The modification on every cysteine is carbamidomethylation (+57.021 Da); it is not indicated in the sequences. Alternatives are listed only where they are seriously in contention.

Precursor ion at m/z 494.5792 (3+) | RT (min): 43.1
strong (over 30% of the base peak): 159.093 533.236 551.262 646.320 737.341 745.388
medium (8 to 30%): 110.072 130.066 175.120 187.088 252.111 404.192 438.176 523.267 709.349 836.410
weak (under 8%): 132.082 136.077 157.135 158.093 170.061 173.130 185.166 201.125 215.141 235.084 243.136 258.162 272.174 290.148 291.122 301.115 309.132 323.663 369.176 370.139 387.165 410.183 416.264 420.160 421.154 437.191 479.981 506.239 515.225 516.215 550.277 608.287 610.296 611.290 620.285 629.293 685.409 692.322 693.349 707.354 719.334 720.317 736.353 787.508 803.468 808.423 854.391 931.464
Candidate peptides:
1. HNGQ[Deamidated]IWVLENDR, 0.99
Theoretical neutral mass: 1480.7059 Da
Precursor error: +6.7 ppm
Explained intensity: 80%
Backbone bonds with an ion: 10 of 11
Protein match: Protein kinase C-binding protein NELL2 (NELL2, Q99435)
Location: 648-659
Organism: Homo sapiens
Measured neutral mass: 1480.716 Da
Residues the ladder does not order: H1-N2
Peak labels:
646.320	y5
533.236	y4
159.093	imm. W
551.262	b5
737.341	b6
745.388	y6
438.176	b4
404.192	y3
175.120	y1
836.410	b7
252.111	b2
523.267	a5
110.072	imm. H
709.349	a6
369.176	b6²⁺
515.225	y4-H2O
387.165	y3-NH3
323.663	y5²⁺
243.136	int Q[Deamidated]I
215.141	int Q[Deamidated]I-CO
629.293	y5-NH3
290.148	y2
720.317	b6-NH3
931.464	y7
301.115	int NGQ[Deamidated]
719.334	b6-H2O
410.183	a4
158.093	y1-NH3
421.154	b4-NH3
309.132	b3
235.084	b2-NH3
291.122	b3-H2O

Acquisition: This sample is of Homo sapiens origin. Protease: trypsin. The technique used to fragment the peptides was HCD.